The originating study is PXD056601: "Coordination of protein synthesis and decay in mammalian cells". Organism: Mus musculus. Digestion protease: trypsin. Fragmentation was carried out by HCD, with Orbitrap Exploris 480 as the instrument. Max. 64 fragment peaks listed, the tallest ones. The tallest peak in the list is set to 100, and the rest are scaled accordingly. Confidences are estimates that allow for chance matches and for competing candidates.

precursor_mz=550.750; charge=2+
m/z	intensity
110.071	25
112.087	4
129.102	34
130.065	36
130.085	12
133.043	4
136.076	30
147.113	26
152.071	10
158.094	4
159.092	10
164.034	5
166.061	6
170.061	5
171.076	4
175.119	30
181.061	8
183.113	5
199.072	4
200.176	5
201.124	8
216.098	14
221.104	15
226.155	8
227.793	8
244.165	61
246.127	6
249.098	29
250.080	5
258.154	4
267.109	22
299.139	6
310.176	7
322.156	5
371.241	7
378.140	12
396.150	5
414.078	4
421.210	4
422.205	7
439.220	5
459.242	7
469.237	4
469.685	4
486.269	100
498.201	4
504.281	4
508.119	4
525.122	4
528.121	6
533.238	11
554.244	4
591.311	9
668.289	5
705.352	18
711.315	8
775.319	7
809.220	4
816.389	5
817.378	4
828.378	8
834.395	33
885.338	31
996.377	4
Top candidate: EHENSTLDR (prob. 99%)
Chemical formula: C43H69N15O19 | Calculated mass: 1099.4894 Da | Matched intensity: 38% | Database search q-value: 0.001
Ions assigned:
110.071	25	imm(H)
112.087	4	imm(R-NH3)
129.102	34	none
130.065	36	none
130.085	12	none
133.043	4	none
136.076	30	none
147.113	26	none
152.071	10	none
158.094	4	y1-NH3
159.092	10	none
164.034	5	none
166.061	6	none
170.061	5	none
171.076	4	none
175.119	30	y1
181.061	8	none
183.113	5	none
199.072	4	none
200.176	5	none
201.124	8	none
216.098	14	none
221.104	15	none
226.155	8	none
227.793	8	none
244.165	61	none
246.127	6	none
249.098	29	b2-H2O
250.080	5	none
258.154	4	none
267.109	22	b2
299.139	6	none
310.176	7	none
322.156	5	none
371.241	7	none
378.140	12	b3-H2O
396.150	5	b3
414.078	4	none
421.210	4	none
422.205	7	none
439.220	5	none
459.242	7	none
469.237	4	none
469.685	4	none
486.269	100	y4-H2O
498.201	4	none
504.281	4	y4
508.119	4	none
525.122	4	none
528.121	6	none
533.238	11	none
554.244	4	none
591.311	9	y5
668.289	5	none
705.352	18	y6
711.315	8	none
775.319	7	none
809.220	4	none
816.389	5	y7-H2O
817.378	4	none
828.378	8	none
834.395	33	y7
885.338	31	none
996.377	4	none
Likely co-fragmented peptide: SQGC(cam)NDEYK/2 at m/z 550.72, with y1 = 147.113, b2 = 216.098, y2 = 310.176, y3 = 439.220, y4 = 554.244, y5 = 668.289, y7 = 885.338